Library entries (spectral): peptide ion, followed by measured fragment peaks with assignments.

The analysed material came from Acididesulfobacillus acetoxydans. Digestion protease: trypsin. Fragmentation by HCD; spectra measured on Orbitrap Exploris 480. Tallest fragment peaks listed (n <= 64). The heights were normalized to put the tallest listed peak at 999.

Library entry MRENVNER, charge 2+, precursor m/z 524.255
102.0556 | 67 imm E; 104.0533 | 171 imm M; 112.0874 | 107 imm R-NH3; 115.0869 | 218; 116.0701 | 85; 129.1030 | 174; 140.1675 | 57; 143.0817 | 104;
158.0931 | 173 y1-NH3; 175.1199 | 901 y1; 227.1035 | 58; 234.1449 | 89; 271.1224 | 192 b2-NH3; 287.1361 | 127 y2-NH3; 288.1503 | 72 b2; 304.1637 | 790 y2;
396.1970 | 787; 397.1827 | 82; 414.2106 | 115; 450.2167 | 88; 495.2220 | 76; 502.2568 | 96; 503.7425 | 128; 504.2418 | 210;
507.2322 | 182; 515.2646 | 168; 515.7440 | 512 precursor-NH3++; 516.2334 | 307; 588.2914 | 80; 602.3072 | 85 a5; 614.2818 | 88; 616.2830 | 76;
630.3093 | 96 b5; 631.3192 | 157 y5; 635.2858 | 289; 717.3372 | 178; 744.3433 | 185 b6; 745.3343 | 999; 760.3632 | 457 y6; 814.4061 | 153;
845.3904 | 189; 846.3820 | 188; 873.3931 | 294 b7; 874.3831 | 475; 889.3949 | 280; 891.4066 | 114; 892.3899 | 178; 899.4280 | 83
Probability correct: 98%

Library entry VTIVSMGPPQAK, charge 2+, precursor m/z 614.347
110.0724 | 199; 120.0816 | 201; 129.1030 | 485 y1-H2O; 130.0863 | 90 y1-NH3; 132.0813 | 105; 136.0767 | 227; 143.1187 | 668; 147.1139 | 116 y1;
155.0823 | 104; 159.0927 | 846; 169.0985 | 120; 170.0615 | 155; 171.1141 | 181; 173.1299 | 303 a2; 175.1205 | 274; 183.1157 | 109 b2-H2O;
185.1666 | 158; 186.0896 | 107; 201.1250 | 328 b2; 213.1611 | 127; 215.1396 | 86; 226.1210 | 100; 296.1976 | 366 b3-H2O; 314.2106 | 115 b3;
414.2133 | 111; 451.2657 | 108; 476.8965 | 209; 484.7420 | 206; 521.7864 | 127; 522.2978 | 125; 540.3180 | 334 y5; 552.2579 | 187;
552.5865 | 139; 588.3246 | 92; 596.3089 | 150; 597.3376 | 483 y6; 598.3518 | 116; 630.7934 | 298; 666.3124 | 140; 702.3730 | 187;
714.8390 | 645; 728.3841 | 257 y7; 729.4058 | 113; 734.3523 | 128; 734.8397 | 113; 740.4202 | 126; 743.3516 | 999; 815.4172 | 940 y8;
821.4470 | 189; 827.8744 | 109; 828.3781 | 126; 831.4164 | 184; 836.3949 | 247; 869.4608 | 185; 870.4436 | 85; 914.4847 | 414 y9;
962.5189 | 100; 968.4698 | 422; 997.5651 | 114; 998.5438 | 102; 1027.5657 | 177 y10; 1042.6173 | 90; 1097.5007 | 271; 1260.5695 | 148
Probability correct: 99%